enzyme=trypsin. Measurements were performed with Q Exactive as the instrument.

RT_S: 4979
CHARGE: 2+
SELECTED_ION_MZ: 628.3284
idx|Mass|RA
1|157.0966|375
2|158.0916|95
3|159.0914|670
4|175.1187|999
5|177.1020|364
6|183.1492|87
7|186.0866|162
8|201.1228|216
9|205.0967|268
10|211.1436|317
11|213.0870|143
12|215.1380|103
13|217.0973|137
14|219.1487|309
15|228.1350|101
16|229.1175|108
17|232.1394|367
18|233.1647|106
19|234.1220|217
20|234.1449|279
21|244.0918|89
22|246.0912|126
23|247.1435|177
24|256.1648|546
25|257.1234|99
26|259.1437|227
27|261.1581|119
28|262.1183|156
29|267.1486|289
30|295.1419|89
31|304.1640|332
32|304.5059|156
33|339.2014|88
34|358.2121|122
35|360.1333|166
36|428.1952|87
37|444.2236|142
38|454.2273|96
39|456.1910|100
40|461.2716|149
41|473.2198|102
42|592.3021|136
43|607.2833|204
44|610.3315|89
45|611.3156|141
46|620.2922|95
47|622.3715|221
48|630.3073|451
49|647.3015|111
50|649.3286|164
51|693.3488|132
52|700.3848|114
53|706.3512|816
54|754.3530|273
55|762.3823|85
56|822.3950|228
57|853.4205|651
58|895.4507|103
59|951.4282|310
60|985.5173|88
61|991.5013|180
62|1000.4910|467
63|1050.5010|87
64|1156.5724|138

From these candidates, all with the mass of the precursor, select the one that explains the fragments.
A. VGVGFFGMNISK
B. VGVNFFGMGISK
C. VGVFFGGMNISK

Best fit: C
Matches (b and y ions) = 8 for A, 6 for B and 10 for C.

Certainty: 0.99
Ion assignments:
157.0966 b2
234.1449 y2
246.0912 int(GGM)
256.1648 b3
262.1183 int(FGG)
304.1640 int(GVF)
360.1333 int(GGMN)
461.2716 y4
592.3021 y5
649.3286 y6
706.3512 y7
853.4205 y8
1000.4910 y9
1156.5724 y11